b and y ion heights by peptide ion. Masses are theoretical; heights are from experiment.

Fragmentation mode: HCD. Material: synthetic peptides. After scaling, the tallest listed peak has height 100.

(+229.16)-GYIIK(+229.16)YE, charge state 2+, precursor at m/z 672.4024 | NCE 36
287.192: 30% (b1),
450.255: 71% (b2),
517.344: 90% (b5 2+),
563.339: 100% (b3),
598.876: 38% (b6 2+),
668.382: 65% (y3),
676.423: 61% (b4),
781.466: 45% (y4),
894.550: 22% (y5),
1057.613: 19% (y6)

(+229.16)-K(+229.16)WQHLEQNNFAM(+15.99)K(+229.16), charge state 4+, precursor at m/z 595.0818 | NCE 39
262.159: 4% (y2 2+),
297.678: 4% (y3 2+),
346.880: 11% (b4 3+),
376.276: 60% (y1),
384.574: 7% (b5 3+),
387.257: 3% (b2 2+),
427.589: 18% (b6 3+),
451.287: 40% (b3 2+),
470.275: 13% (b7 3+),
508.289: 19% (b8 3+),
519.816: 100% (b4 2+),
523.311: 42% (y2),
546.304: 8% (b9 3+),
576.358: 43% (b5 2+),
587.428: 4% (b1),
594.348: 39% (y3),
640.879: 59% (b6 2+),
704.909: 25% (b7 2+),
741.417: 5% (y4),
761.930: 25% (b8 2+),
818.952: 20% (b9 2+),
901.566: 5% (b3)

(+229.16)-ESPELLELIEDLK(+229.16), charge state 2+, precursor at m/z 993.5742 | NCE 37
359.213: 56% (b1),
376.276: 43% (y1),
446.245: 55% (b2),
489.360: 100% (y2),
543.298: 2% (b3),
604.387: 27% (y3),
672.340: 42% (b4),
733.429: 30% (y4),
785.424: 40% (b5),
846.513: 23% (y5),
898.508: 28% (b6),
959.597: 24% (y6),
1027.551: 45% (b7),
1088.640: 20% (y7),
1140.635: 27% (b8),
1201.724: 15% (y8),
1253.719: 14% (b9),
1314.808: 8% (y9),
1382.762: 7% (b10),
1443.851: 2% (y10),
1497.789: 23% (b11),
1540.904: 15% (y11),
1610.873: 4% (b12),
1627.936: 9% (y12)

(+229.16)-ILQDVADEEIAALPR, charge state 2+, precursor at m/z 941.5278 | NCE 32
175.119: 10% (y1),
272.172: 22% (y2),
343.254: 100% (b1),
456.338: 55% (b2),
584.397: 18% (b3),
640.414: 12% (y6),
699.424: 65% (b4),
769.457: 15% (y7),
798.492: 20% (b5),
869.529: 12% (b6),
898.499: 48% (y8),
984.556: 32% (b7),
1084.563: 27% (y10),
1113.599: 8% (b8),
1183.632: 43% (y11),
1242.641: 20% (b9),
1298.659: 25% (y12),
1426.717: 25% (y13),
1497.800: 12% (b12),
1539.801: 48% (y14)

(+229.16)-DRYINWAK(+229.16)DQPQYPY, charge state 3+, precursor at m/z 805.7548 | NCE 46
182.081: 8% (y1),
251.153: 14% (b2 2+),
279.134: 100% (y2),
332.684: 4% (b3 2+),
345.197: 22% (b1),
442.197: 4% (y3),
446.248: 16% (b5 2+),
501.298: 13% (b2),
539.288: 6% (b6 2+),
574.806: 5% (b7 2+),
664.362: 5% (b3),
753.435: 6% (b8 2+),
777.446: 5% (b4),
810.949: 29% (b9 2+),
891.489: 10% (b5),
1077.568: 3% (b6),
1148.605: 5% (b7)

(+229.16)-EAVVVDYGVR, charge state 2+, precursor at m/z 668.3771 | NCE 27
175.119: 11% (y1),
331.209: 3% (y3),
359.213: 12% (b1),
430.250: 8% (b2),
494.272: 100% (y4),
529.318: 13% (b3),
609.299: 2% (y5),
628.387: 12% (b4),
708.367: 3% (y6),
727.455: 6% (b5),
807.436: 6% (y7),
842.482: 81% (b6),
906.504: 4% (y8),
977.541: 9% (y9),
1005.545: 3% (b7),
1062.567: 7% (b8),
1161.635: 4% (b9)

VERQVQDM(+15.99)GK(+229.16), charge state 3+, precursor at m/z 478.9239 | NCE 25
229.118: 12% (b2),
257.143: 3% (b4 2+),
290.670: 20% (y3 2+),
306.677: 5% (b5 2+),
348.183: 22% (y4 2+),
370.706: 15% (b6 2+),
376.276: 15% (y1),
385.219: 5% (b3),
412.213: 14% (y5 2+),
428.220: 30% (b7 2+),
433.297: 100% (y2),
461.747: 3% (y6 2+),
501.737: 7% (b8 2+),
513.278: 14% (b4),
580.333: 19% (y3),
603.827: 35% (y8 2+),
612.346: 45% (b5),
668.348: 30% (y9 2+),
695.360: 38% (y4),
740.405: 34% (b6),
823.418: 2% (y5),
855.432: 26% (b7)

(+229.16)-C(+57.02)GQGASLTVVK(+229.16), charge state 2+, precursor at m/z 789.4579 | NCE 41
376.276: 100% (y1),
390.201: 44% (b1),
447.222: 26% (b2),
475.344: 36% (y2),
574.413: 15% (y3),
575.281: 38% (b3),
632.302: 26% (b4),
675.460: 13% (y4),
703.339: 56% (b5),
790.372: 55% (b6),
903.456: 24% (b7),
1003.635: 9% (y8),
1004.503: 34% (b8),
1103.572: 15% (b9),
1202.640: 8% (b10)